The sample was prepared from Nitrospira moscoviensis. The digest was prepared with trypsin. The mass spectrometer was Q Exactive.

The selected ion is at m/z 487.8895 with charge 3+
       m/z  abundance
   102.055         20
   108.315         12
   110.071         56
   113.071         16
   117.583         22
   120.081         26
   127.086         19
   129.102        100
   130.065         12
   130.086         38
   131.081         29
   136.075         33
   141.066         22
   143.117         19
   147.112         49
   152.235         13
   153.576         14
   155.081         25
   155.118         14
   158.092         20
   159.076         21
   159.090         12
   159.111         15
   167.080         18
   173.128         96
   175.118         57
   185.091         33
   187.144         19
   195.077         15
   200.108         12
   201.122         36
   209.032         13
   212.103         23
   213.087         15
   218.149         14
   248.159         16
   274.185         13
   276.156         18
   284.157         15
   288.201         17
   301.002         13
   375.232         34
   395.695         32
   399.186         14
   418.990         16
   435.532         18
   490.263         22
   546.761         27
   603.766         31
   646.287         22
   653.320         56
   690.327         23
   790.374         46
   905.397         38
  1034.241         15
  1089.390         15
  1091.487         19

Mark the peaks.
175.12 = y(1)+, 653.32 = y(5)+, 110.07 = imm. H, 790.37 = y(6)+, 905.40 = y(7)+, 375.23 = y(3)+, 136.08 = imm. Y, 395.70 = y(6)++, 603.77 = y(10)++, 131.08 = a(2)+, 141.07 = b(2)-H2O+, 490.26 = y(4)+, 159.08 = b(2)+, 158.09 = y(1)-NH3+, 1091.49 = y(9)+, 399.19 = int PDSV

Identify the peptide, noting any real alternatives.
TGPDSVDHYDLSR
Match confidence: 99%

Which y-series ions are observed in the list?
y1, y3, y4, y5, y6, y7, y9 and y10.

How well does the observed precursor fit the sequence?
From the calculated m/z, 487.8917, an error of -4.5 ppm follows.